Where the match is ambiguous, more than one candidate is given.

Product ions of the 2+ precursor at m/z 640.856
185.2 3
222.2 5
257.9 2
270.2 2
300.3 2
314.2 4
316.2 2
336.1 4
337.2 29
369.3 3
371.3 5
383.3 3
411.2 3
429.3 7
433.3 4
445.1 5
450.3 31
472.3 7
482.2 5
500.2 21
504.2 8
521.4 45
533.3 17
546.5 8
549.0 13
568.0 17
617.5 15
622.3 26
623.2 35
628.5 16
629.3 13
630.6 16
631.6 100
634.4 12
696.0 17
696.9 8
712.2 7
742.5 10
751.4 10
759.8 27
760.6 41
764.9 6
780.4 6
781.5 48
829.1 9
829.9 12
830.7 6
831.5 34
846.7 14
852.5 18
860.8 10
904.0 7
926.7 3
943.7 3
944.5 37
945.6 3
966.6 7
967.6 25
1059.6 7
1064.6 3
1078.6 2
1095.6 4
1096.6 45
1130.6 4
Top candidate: ALEDAFLAIDAK(+4.03) 0.99
Modifications: a SILAC label on K12; Matched intensity: 62%; Organism: Homo sapiens; Residues the ladder does not order: A1-L2
Peak labels:
m/z 222.2: y2 +AK(+4.03)
m/z 337.2: y3 +D
m/z 450.3: y4 +I
m/z 521.4: y5 +A
m/z 634.4: y6 +L
m/z 781.5: y7 +F
m/z 852.5: y8 +A
m/z 967.6: y9 +D
m/z 1096.6: y10 +E
m/z 549.0: y10(2+)
m/z 185.2: b2 +AL
m/z 314.2: b3 +E
m/z 429.3: b4 +D
m/z 500.2: b5 +A
m/z 760.6: b7 +FL
m/z 831.5: b8 +A
m/z 944.5: b9 +I
m/z 1059.6: b10 +D
m/z 1130.6: b11 +A
m/z 433.3: y4-17
m/z 617.5: y6-17
m/z 1078.6: y10-18
m/z 411.2: b4-18
m/z 482.2: b5-18
m/z 742.5: b7-18
m/z 472.3: a5
m/z 631.6: precursor-18(2+)
m/z 945.6: b9 13C

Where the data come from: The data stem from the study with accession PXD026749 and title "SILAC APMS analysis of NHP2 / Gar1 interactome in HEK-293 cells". Organism of origin: Homo sapiens. The sample: strain: HEK293 Flp-In T-REx; material: GFP-Trap immunoprecipitate from whole-cell extract; treatment: doxycycline induction of GFP-tagged bait; time: 3 h induction; extract: SDS-PAGE gel slices, in-gel trypsin digest; mixed silac conditions: parental control cells (light), GFP-NHP2 (medium), GFP-GAR1 (heavy). Proteins were subjected to digestion with trypsin. Tandem mass spectra were obtained on LTQ Orbitrap Elite. The fragment scans are low resolution (about ±0.5 m/z).